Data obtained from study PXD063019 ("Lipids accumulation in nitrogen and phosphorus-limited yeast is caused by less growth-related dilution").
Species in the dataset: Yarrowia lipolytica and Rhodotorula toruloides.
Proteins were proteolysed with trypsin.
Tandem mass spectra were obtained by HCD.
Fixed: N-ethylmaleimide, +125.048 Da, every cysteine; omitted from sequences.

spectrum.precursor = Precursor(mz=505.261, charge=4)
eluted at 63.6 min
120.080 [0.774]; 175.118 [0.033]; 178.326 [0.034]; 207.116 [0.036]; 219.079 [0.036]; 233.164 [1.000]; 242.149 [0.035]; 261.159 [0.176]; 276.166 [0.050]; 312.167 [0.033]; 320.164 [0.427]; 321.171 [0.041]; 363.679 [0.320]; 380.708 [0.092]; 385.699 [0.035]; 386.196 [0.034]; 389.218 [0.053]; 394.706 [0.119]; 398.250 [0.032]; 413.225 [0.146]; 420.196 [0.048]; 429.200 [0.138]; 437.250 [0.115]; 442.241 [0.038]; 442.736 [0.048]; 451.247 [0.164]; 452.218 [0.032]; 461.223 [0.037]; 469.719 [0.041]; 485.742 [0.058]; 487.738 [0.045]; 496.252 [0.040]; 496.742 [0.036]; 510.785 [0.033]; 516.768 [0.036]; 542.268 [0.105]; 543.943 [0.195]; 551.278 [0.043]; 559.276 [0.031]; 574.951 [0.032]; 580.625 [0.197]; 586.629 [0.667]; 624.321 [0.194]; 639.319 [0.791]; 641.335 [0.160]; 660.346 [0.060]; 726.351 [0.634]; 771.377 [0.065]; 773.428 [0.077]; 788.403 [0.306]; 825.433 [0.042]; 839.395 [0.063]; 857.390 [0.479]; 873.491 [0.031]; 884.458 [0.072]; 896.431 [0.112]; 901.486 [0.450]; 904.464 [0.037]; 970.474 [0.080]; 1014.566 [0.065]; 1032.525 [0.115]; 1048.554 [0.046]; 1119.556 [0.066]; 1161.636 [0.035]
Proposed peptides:
1) FIQLRQDFLMSPEHTR - 99%
PTMs: none; Monoisotopic mass: 2017.0204 Da
Peaks accounted for: a2 233.164 | y5 639.319 | imm. F 120.080 | y14+++ 586.629 | y6 726.351 | y7 857.390 | b7 901.486 | y5++ 320.164 | y6++ 363.679 | y13+++ 543.943 | y15+++ 624.321 | b2 261.159 | b7++ 451.247 | y3 413.225 | y7++ 429.200 | y4 542.268 | y8 970.474 | b7-NH3 884.458 | y8++ 485.742 | b3 389.218 | y2 276.166 | y7-H2O++ 420.196 | b7-NH3++ 442.736 | b8 1048.554 | b7-H2O++ 442.241 | internal MS 219.079 | y3++ 207.116 | internal IQ 242.149 | b9 1161.636 | y1 175.118 | internal QLR 398.250 | a7 873.491 | y9++ 559.276